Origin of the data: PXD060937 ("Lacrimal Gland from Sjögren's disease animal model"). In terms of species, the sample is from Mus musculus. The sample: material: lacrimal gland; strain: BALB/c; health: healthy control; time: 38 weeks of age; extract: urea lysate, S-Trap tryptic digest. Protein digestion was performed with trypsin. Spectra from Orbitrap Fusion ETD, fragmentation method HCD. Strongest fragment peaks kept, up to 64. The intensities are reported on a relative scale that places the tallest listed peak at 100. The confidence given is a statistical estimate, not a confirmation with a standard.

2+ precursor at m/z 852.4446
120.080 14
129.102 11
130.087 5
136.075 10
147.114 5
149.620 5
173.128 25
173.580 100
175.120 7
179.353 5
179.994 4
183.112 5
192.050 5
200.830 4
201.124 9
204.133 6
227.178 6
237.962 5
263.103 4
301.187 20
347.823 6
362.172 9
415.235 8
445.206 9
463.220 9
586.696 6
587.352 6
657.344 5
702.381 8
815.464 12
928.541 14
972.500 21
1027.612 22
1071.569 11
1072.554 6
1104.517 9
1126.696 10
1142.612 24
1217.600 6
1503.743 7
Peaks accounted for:
147.114	y_1 +K
204.133	y_2 +G
301.187	y_3 +P
415.235	y_4 +N
972.500	y_9
1071.569	y_10 +V
1142.612	y_11 +A
1503.743	y_14 +FDV
201.124	b_2 +TV
463.220	b_4 +FD
129.102	y_1-H2O
130.087	y_1-NH3
183.112	b_2-H2O
445.206	b_4-H2O
173.128	a_2
362.172	int(VFD)
120.080	imm(F)
Interpretation: TVFDVAVDELSLNPGK
Conf.: confident, 99%
Runners-up: n/a
Modifications: none | Formula: C76H122N18O26 | Theoretical neutral mass: 1702.8778 Da | Explained intensity: 43% | Bonds covered: 9 of 15 | From protein: Hexokinase-2 (Hk2, O08528) | Residues: 723-738 | Organism: Mus musculus | Stretches of unproven order: T1-V2, F3-D4, D8-L12